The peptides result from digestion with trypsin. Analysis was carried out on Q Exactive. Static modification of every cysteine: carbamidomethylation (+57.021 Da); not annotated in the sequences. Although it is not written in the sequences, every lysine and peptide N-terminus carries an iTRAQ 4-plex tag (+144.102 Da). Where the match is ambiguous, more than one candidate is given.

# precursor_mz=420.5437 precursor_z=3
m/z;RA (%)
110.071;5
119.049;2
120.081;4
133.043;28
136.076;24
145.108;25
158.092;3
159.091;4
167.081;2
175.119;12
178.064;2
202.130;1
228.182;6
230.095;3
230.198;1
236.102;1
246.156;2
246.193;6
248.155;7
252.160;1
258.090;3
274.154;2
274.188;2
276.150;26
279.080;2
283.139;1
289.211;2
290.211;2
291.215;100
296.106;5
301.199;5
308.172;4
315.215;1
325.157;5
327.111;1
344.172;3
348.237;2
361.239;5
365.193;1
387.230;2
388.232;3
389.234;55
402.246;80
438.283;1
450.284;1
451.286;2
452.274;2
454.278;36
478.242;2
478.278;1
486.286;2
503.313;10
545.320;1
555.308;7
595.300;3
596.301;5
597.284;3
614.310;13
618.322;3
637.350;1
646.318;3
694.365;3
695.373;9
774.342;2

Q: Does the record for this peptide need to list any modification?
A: No reportable modification.

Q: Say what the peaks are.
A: 291.215 = y1; 454.278 = y2; 614.310 = y3; 774.342 = y4; 276.150 = b1; 389.234 = b2; 486.286 = b3; 646.318 = b4; 274.188 = y1-NH3; 596.301 = y3-H2O; 597.284 = y3-NH3; 248.155 = a1; 361.239 = a2; 618.322 = a4; 230.095 = internal-PC-CO; 258.090 = internal-PC; 133.043 = imm C(cam); 136.076 = imm Y; 145.108 = cleaved tag

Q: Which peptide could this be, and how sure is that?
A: MLPCCYK - very strong

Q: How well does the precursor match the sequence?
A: Expected m/z 420.5445; deviation -1.8 ppm.